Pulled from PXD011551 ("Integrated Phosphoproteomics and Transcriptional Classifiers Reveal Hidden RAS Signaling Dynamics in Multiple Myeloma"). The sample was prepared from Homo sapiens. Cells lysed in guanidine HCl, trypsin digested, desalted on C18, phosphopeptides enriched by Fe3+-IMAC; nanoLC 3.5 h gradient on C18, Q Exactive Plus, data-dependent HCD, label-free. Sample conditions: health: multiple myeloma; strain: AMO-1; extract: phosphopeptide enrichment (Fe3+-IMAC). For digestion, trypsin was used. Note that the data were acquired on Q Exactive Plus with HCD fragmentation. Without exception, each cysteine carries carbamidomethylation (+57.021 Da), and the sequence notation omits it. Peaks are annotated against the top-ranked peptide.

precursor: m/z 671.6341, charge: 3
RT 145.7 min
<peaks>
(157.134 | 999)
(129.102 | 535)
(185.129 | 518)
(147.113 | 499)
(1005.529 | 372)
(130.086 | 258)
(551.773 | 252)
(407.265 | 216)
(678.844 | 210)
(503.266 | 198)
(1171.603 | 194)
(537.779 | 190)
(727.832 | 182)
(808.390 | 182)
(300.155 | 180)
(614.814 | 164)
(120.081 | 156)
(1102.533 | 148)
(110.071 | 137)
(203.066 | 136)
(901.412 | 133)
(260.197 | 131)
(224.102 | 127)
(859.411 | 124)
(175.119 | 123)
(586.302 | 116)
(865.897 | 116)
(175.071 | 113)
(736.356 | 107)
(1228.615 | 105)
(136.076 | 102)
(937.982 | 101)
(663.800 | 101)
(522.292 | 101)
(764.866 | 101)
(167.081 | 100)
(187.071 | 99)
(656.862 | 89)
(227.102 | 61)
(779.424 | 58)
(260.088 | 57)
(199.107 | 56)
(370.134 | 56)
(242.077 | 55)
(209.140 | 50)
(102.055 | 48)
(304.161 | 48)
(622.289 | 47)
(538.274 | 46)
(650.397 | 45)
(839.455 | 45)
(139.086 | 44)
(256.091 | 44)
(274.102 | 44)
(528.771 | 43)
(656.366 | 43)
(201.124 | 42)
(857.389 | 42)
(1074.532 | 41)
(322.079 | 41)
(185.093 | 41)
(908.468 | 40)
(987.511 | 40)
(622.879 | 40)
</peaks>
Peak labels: y1 = 147.11, y2 = 260.20, y3 = 407.27, y4 = 522.29, y6 = 779.42, y7 = 908.47, y8 = 1005.53, y8²⁺ = 503.27, y11²⁺ = 663.80, y13²⁺ = 727.83, b2 = 185.13, b3 = 300.16, y1-H2O = 129.10, y1-NH3 = 130.09, y8-H2O = 987.51, y9-H3PO4²⁺ = 537.78, y10-H3PO4 = 1171.60, y10-H3PO4²⁺ = 586.30, y11-H3PO4 = 1228.62, y11-H3PO4²⁺ = 614.81, y13-H3PO4²⁺ = 678.84, y14-H3PO4²⁺ = 736.36, y15-H3PO4²⁺ = 764.87, y16-H3PO4²⁺ = 808.39, y17-H3PO4²⁺ = 865.90, y18-H3PO4²⁺ = 901.41, a2 = 157.13, int DS-CO = 175.07, int AD = 187.07, int PE-CO = 199.11, int DS = 203.07, int PE = 227.10, int DSG-H2O = 242.08, int ADS-H2O = 256.09, int DSG = 260.09, int ADS = 274.10, int GPS[Phospho] = 322.08, imm E = 102.06, imm F = 120.08
Candidate peptides:
1. LADSGDGAGPS[Phospho]PEEKDFLK: secure
Elemental formula: C83H130N21O35P
Mass error: +1.4 ppm
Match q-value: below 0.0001
Protein: G-patch domain and KOW motifs-containing protein (GPKOW, Q92917)
Residues: 32-50